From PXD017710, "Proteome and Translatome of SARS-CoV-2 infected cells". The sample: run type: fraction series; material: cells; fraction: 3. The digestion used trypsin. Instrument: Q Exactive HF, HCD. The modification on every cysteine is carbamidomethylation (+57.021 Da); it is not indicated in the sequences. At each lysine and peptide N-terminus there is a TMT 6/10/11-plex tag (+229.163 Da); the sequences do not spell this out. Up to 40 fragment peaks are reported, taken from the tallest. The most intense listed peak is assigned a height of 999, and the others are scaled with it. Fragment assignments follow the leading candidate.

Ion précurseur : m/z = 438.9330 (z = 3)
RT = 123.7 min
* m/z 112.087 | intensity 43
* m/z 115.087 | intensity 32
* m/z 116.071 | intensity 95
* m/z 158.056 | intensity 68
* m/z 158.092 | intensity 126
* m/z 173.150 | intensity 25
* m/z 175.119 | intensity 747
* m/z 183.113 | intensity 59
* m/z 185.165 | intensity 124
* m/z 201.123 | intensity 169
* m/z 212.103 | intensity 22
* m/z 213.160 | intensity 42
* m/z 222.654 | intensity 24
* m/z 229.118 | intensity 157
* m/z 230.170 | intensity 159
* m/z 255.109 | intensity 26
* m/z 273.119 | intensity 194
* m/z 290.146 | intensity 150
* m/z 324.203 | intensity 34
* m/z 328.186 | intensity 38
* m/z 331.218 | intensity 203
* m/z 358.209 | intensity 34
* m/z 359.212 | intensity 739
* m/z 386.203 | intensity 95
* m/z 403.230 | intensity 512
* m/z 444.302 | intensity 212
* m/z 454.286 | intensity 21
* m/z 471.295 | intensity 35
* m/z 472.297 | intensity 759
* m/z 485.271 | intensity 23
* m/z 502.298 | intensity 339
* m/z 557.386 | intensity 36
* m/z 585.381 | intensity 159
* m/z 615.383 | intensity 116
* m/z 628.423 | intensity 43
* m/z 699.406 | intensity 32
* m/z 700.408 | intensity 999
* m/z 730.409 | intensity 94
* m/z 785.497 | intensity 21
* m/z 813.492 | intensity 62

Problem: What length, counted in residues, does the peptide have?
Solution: Number of residues: 9.

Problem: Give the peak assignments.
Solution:
y1	175.119
y2	290.146
y3	403.230
y4	502.298
y5	615.383
y6	730.409
b1	359.212
b2	472.297
b3	585.381
b4	700.408
b5	813.492
y1-NH3	158.092
y2-NH3	273.119
y3-NH3	386.203
y4-NH3	485.271
b2-H2O	454.286
a1	331.218
a2	444.302
a3	557.386
a5	785.497
int. LV-CO	185.165
int. ID-CO	201.123
int. LV	213.160
int. ID	229.118
int. DLV	328.186
immonium R-NH3	112.087
cleaved tag	230.170

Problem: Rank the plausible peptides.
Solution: EIIDLVLDR
Confidence: 99%

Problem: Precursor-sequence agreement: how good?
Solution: By calculation the m/z is 438.9325, which means an error of +1.1 ppm.

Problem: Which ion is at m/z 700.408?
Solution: m/z 700.408 is b4: the first 4 residues (EIID), charge 1+.

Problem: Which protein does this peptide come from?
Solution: Tubulin alpha-1A chain (TUBA1A, Q71U36), residues 113 to 121; the same sequence is also encoded elsewhere (other genes: 2).